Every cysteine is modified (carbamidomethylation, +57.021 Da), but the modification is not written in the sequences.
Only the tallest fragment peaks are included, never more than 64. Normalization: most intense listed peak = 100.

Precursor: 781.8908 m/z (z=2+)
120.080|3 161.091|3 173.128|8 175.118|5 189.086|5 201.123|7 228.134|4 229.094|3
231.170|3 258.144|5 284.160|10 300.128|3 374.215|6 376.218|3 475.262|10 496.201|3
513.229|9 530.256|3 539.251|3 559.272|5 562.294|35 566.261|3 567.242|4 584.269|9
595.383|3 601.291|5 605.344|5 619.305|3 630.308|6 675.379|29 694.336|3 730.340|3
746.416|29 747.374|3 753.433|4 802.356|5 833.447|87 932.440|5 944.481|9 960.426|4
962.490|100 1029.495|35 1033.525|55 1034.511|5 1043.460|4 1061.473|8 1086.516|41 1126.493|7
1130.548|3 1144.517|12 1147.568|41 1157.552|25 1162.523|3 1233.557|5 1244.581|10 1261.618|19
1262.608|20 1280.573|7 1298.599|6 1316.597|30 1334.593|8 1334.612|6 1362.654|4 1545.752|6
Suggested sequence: STLNNAESALSTAQR, 99%
Elemental formula: C62H107N21O26; Theoretical neutral mass: 1561.7696 Da; Error: -1.6 ppm; Bonds covered: 12 of 14; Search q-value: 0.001; Organism: Schaalia odontolytica
Ions assigned:
161.091,a2
173.128,int LS-28
175.118,y1
189.086,b2
201.123,int LS
228.134,int LN
229.094,int NN
284.160,b3-18
300.128,int NNA
374.215,y3
475.262,y4
513.229,b5-17
530.256,b5
562.294,y5
584.269,b6-17
601.291,b6
675.379,y6
730.340,b7
746.416,y7
833.447,y8
944.481,y9-18
962.490,y9
1033.525,y10
1130.548,y11-17
1147.568,y11
1244.581,y12-17
1261.618,y12

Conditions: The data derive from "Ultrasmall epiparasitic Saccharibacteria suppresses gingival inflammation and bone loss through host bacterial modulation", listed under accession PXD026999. Sample origin: Schaalia odontolytica. Sample details: material: cell wall; medium: brain heart infusion (BHI) broth; time: 24 h growth; extract: mutanolysin-released cell wall proteins. Proteolysis: trypsin. Instrument = Orbitrap Fusion.